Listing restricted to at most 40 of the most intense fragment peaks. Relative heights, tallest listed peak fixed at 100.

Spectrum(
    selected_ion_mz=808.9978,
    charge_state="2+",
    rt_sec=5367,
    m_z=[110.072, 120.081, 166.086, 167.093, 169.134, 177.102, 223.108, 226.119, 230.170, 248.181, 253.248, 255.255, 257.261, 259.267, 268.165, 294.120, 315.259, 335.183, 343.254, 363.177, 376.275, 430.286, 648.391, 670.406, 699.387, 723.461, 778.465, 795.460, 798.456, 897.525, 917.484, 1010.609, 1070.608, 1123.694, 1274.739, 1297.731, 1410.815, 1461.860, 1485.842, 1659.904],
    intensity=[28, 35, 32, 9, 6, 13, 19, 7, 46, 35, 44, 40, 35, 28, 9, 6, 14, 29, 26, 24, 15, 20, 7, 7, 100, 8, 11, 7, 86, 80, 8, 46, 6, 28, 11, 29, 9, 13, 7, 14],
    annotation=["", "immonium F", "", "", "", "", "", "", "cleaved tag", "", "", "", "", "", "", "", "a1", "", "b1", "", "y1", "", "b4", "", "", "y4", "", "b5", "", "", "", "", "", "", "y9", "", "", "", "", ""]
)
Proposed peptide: [TMT6plex]-IFGTFVSFLK[TMT6plex], high, 90%
Precursor mass error: +4.1 ppm; Backbone bonds with an ion: 5 of 9; Protein match: Glutathione S-transferase dhar2 (KIW84_066386, A0A9D5ADR7); Location: 124-133; Neutral mass: 1615.981 Da

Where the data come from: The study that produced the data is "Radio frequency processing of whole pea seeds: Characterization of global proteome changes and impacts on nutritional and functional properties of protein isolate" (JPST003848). The sample is from Lathyrus oleraceus subsp. oleraceus. Sample conditions: material: seed protein isolate. The proteins had been digested by trypsin. The mass spectrometer used for acquisition was Q Exactive.